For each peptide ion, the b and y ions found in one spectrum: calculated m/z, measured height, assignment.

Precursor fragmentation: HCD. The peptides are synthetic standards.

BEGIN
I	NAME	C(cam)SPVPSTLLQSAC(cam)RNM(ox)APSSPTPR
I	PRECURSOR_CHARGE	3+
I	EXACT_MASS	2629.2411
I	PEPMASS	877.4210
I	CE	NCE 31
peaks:
175.119 : 1258 (y1)
248.070 : 3191 (b2)
272.172 : 792 (y2)
345.123 : 2527 (b3)
444.191 : 1405 (b4)
470.272 : 394 (y4)
557.304 : 555 (y5)
730.840 : 354 (y13++)
741.389 : 1001 (y7)
774.356 : 971 (y14++)
812.426 : 412 (y8)
838.386 : 1694 (y15++)
842.408 : 360 (b8)
894.928 : 1396 (y16++)
951.470 : 987 (y17++)
1001.993 : 613 (y18++)
1045.510 : 757 (y19++)
1073.504 : 459 (y10)
1094.036 : 9999 (y20++)
1192.096 : 2639 (y22++)
END

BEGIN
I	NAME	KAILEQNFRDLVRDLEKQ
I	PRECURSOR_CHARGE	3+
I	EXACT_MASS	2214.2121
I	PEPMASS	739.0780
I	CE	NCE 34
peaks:
147.076 : 7499 (y1)
200.139 : 1558 (b2)
275.171 : 650 (y2)
313.223 : 1228 (b3)
426.307 : 617 (b4)
517.298 : 292 (y4)
636.357 : 469 (y10++)
766.913 : 359 (y12++)
788.426 : 577 (y6)
830.942 : 1823 (y13++)
849.968 : 558 (b14++)
895.463 : 3500 (y14++)
944.520 : 327 (b8)
952.005 : 7591 (y15++)
971.031 : 1145 (b16++)
1008.547 : 8054 (y16++)
1035.079 : 1242 (b17++)
1044.066 : 9999 (y17++)
END

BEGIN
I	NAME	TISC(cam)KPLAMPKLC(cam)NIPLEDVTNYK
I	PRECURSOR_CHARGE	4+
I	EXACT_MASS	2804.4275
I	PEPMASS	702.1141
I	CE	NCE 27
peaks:
147.113 : 1691 (y1)
215.139 : 3359 (b2)
302.171 : 419 (b3)
310.176 : 748 (y2)
424.219 : 623 (y3)
525.267 : 1835 (y4)
538.944 : 732 (b14+++)
539.774 : 9081 (y9++)
590.297 : 477 (b5)
624.335 : 1733 (y5)
670.875 : 421 (b12++)
687.349 : 673 (b6)
739.362 : 2844 (y6)
807.912 : 6054 (b14++)
864.439 : 3520 (y22+++)
864.454 : 3520 (b15++)
868.405 : 5219 (y7)
871.471 : 2081 (b8)
902.469 : 1144 (y15++)
912.980 : 411 (b16++)
967.989 : 419 (y16++)
981.489 : 2315 (y8)
1002.511 : 2130 (b9)
1003.508 : 1100 (y17++)
1078.542 : 9999 (y9)
1108.576 : 841 (y19++)
END

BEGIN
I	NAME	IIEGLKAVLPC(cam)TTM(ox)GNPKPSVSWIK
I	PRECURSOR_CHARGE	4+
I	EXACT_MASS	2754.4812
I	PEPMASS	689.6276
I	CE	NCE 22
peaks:
147.113 : 64 (y1)
227.175 : 2092 (b2)
356.218 : 306 (b3)
363.231 : 37 (b7++)
412.766 : 335 (b8++)
413.239 : 169 (b4)
469.308 : 648 (b9++)
517.834 : 117 (b10++)
526.324 : 428 (b5)
597.849 : 59 (b11++)
606.967 : 9999 (y16+++)
644.662 : 705 (y17+++)
648.373 : 334 (b12++)
680.358 : 324 (y12++)
725.456 : 237 (b7)
730.882 : 468 (y13++)
744.062 : 218 (y20+++)
772.415 : 61 (b14++)
781.406 : 842 (y14++)
781.757 : 112 (y21+++)
800.764 : 841 (y22+++)
816.461 : 233 (y7)
824.524 : 1820 (b8)
843.778 : 4826 (y23+++)
861.421 : 670 (y15++)
881.473 : 535 (y24+++)
909.948 : 4126 (y16++)
937.608 : 2507 (b9)
966.490 : 114 (y17++)
END

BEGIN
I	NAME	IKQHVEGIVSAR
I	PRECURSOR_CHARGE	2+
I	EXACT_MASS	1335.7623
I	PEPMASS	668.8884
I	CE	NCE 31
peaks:
175.119 : 1042 (y1)
242.186 : 2873 (b2)
246.156 : 282 (y2)
333.188 : 1277 (y3)
370.245 : 3667 (b3)
432.257 : 1546 (y4)
484.270 : 4853 (y9++)
507.304 : 1700 (b4)
545.341 : 560 (y5)
548.299 : 3449 (y10++)
602.362 : 4560 (y6)
606.372 : 1859 (b5)
612.346 : 6342 (y11++)
731.405 : 9999 (y7)
735.415 : 776 (b6)
792.436 : 116 (b7)
830.473 : 8334 (y8)
905.520 : 492 (b8)
967.532 : 9418 (y9)
1004.589 : 484 (b9)
1091.621 : 148 (b10)
1095.591 : 3759 (y10)
1223.686 : 128 (y11)
END

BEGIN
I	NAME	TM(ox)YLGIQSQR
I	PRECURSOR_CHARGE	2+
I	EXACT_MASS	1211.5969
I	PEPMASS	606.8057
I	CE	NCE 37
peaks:
175.119 : 1578 (y1)
249.090 : 7265 (b2)
303.178 : 354 (y2)
390.210 : 1294 (y3)
412.154 : 2457 (b3)
518.268 : 1974 (y4)
582.259 : 52 (b5)
631.352 : 1188 (y5)
688.374 : 9999 (y6)
801.458 : 5654 (y7)
964.521 : 9057 (y8)
END

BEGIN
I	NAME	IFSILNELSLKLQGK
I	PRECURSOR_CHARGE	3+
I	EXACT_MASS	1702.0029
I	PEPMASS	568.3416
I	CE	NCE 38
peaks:
147.113 : 3960 (y1)
204.134 : 3886 (y2)
261.160 : 7670 (b2)
332.193 : 2932 (y3)
445.277 : 6230 (y4)
573.372 : 4138 (y5)
621.874 : 4043 (y11++)
773.488 : 9999 (y7)
886.572 : 4394 (y8)
1015.615 : 3942 (y9)
1129.658 : 4047 (y10)
1130.646 : 2959 (b10)
1242.742 : 3344 (y11)
END

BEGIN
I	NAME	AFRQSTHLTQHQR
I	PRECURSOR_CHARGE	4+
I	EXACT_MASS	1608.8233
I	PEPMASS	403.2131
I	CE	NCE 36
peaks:
175.119 : 8515 (y1)
220.622 : 2986 (y3++)
303.178 : 9999 (y2)
375.214 : 2430 (b3)
391.717 : 1499 (y6++)
414.709 : 4482 (b7++)
440.236 : 6625 (y3)
568.295 : 3264 (y4)
669.343 : 7280 (y5)
691.352 : 4047 (b6)
782.427 : 4333 (y6)
828.411 : 1669 (b7)
END

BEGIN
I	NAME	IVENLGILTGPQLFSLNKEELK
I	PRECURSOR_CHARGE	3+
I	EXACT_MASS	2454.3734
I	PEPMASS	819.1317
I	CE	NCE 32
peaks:
147.113 : 1811 (y1)
213.160 : 9999 (b2)
260.197 : 3774 (y2)
342.202 : 2468 (b3)
389.239 : 1211 (y3)
456.245 : 4775 (b4)
480.772 : 271 (y8++)
518.282 : 1656 (y4)
554.306 : 493 (y9++)
569.329 : 2424 (b5)
610.848 : 263 (y10++)
626.351 : 1204 (b6)
646.377 : 1176 (y5)
674.877 : 216 (y11++)
723.404 : 5126 (y12++)
739.435 : 724 (b7)
751.914 : 6957 (y13++)
760.420 : 2116 (y6)
802.438 : 7157 (y14++)
852.519 : 114 (b8)
858.980 : 7607 (y15++)
873.504 : 1246 (y7)
915.522 : 1940 (y16++)
944.033 : 7631 (y17++)
953.567 : 111 (b9)
960.536 : 4179 (y8)
1000.575 : 1380 (y18++)
1057.596 : 1243 (y19++)
1107.604 : 5170 (y9)
1122.118 : 1422 (y20++)
1171.652 : 273 (y21++)
1220.688 : 2147 (y10)
1235.699 : 69 (b12)
1348.747 : 446 (y11)
1445.800 : 2676 (y12)
1502.821 : 3364 (y13)
1603.869 : 2242 (y14)
1716.953 : 935 (y15)
1887.059 : 195 (y17)
END

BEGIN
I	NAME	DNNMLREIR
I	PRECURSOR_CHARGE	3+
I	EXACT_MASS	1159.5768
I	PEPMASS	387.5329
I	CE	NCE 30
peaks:
175.119 : 7485 (y1)
230.077 : 1940 (b2)
287.177 : 5922 (y4++)
288.203 : 7695 (y2)
343.719 : 7577 (y5++)
409.239 : 5810 (y6++)
417.246 : 2766 (y3)
466.261 : 9999 (y7++)
523.282 : 2235 (y8++)
END

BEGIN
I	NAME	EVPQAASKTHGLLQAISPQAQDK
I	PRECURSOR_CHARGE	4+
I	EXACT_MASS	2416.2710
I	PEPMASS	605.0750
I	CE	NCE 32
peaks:
147.113 : 958 (y1)
229.118 : 1457 (b2)
262.140 : 719 (y2)
343.677 : 6371 (y6++)
387.193 : 2051 (y7++)
390.198 : 478 (y3)
461.235 : 2619 (y4)
502.607 : 739 (y14+++)
525.267 : 321 (b5)
525.272 : 321 (b10++)
589.294 : 1450 (y5)
596.304 : 980 (b6)
666.867 : 969 (b13++)
686.347 : 9999 (y6)
730.394 : 726 (y21+++)
730.896 : 857 (b14++)
753.407 : 626 (y14++)
766.415 : 2658 (b15++)
773.379 : 9594 (y7)
886.463 : 1405 (y8)
957.500 : 625 (y9)
1078.577 : 980 (b21++)
END